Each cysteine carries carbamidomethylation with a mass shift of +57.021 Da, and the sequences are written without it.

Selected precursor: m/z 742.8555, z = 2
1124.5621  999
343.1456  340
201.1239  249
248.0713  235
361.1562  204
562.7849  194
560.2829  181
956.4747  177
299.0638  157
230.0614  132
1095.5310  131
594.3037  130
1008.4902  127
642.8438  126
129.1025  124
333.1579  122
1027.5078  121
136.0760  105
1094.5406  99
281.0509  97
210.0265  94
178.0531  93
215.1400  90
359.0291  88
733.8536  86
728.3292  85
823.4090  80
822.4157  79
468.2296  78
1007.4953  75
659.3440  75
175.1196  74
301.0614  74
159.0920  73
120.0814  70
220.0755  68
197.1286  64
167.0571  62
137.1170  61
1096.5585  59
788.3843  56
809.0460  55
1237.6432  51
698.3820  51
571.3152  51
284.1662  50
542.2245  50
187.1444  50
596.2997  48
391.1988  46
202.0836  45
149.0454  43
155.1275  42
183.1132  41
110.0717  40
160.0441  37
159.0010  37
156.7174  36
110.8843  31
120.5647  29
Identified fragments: 155.1275 = y1 +K[+8.0142], 698.3820 = y6, 956.4747 = y8 +EE, 1027.5078 = y9 +A, 1124.5621 = y10 +P, 562.7849 = y10^2, 1237.6432 = y11 +L, 248.0713 = b2 +CS, 361.1562 = b3 +L, 137.1170 = y1-H2O, 230.0614 = b2-H2O, 343.1456 = b3-H2O, 220.0755 = a2, 333.1579 = a3, 733.8536 = p-H2O^2, 183.1132 = SL-H2O internal, 201.1239 = SL internal
Putative peptide: CSLPAEEDSVLEK[+8.0142] (confidence 99%)
PTMs: a heavy SILAC label on K13
Elemental formula: C55[13C]6H101N13[15N]2O25S
Calculated monoisotopic mass: 1483.6956 Da
Precursor error: +0.6 ppm
Explained intensity: 49%
From protein: Microtubule-associated protein 4 (MAP4, P27816)
Residues: 635-647
Precursor neutral mass: 1483.696 Da

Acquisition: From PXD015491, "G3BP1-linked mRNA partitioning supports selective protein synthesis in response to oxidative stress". Sampled organism(s): Homo sapiens. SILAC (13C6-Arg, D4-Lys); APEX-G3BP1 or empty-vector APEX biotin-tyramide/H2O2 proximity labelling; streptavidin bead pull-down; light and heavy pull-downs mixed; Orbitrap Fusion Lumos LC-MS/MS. The sample: strain: PC-3; material: cells; extract: streptavidin pull-down of APEX-biotinylated proteins; silac mix: light empty-vector APEX control and heavy APEX-G3BP1. The proteins were cleaved with trypsin. Spectra were recorded on Orbitrap Fusion Lumos using HCD fragmentation.